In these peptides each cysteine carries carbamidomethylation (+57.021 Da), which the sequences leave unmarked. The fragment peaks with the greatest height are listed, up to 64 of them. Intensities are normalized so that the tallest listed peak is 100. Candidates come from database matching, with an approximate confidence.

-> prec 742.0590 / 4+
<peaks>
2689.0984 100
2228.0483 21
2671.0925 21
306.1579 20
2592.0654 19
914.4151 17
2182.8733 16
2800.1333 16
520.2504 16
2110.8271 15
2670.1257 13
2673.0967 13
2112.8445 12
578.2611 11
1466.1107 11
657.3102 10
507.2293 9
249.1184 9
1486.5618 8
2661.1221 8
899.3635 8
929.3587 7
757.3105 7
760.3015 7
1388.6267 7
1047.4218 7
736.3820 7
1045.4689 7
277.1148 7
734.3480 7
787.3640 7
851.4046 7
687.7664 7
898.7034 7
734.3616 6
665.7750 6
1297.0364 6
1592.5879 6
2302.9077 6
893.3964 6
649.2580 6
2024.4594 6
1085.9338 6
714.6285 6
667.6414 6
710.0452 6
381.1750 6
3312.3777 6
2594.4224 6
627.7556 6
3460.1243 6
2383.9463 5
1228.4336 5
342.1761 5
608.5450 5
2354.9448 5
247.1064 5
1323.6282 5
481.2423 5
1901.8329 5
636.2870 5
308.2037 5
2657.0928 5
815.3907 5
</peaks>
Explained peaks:
306.1579  y2 +MR
520.2504  y4 +VD
657.3102  y5 +H
2689.0984  y23
277.1148  b2 +FE
2671.0925  y23-H2O
2800.1333  y24-H2O
249.1184  a2
Candidates, best first:
  FEP(ox)GQSHAGVVQYSHNQMQEHVDMR, carrying a calcium ion in place of two protons (+37.947 Da) at an undetermined site	20%
  FEPGQSHAGVVQYSHNQM(ox)QEHVDMR, carrying a calcium ion in place of two protons (+37.947 Da) at an undetermined site	15%
Same sequence; the site is what is uncertain.
Measured neutral mass: 2964.207 Da

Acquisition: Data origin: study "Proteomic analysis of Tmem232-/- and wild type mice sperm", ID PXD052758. The sample is from Mus musculus. Sample conditions: material: sperm from caudal epididymis; time: 8 weeks old; multiplexed genotypes: Tmem232 knockout and wild type. The proteins underwent trypsin digestion. The mass spectrometer used for acquisition was timsTOF Pro. Fragments with a clear isotope pattern were recalculated as singly charged ions.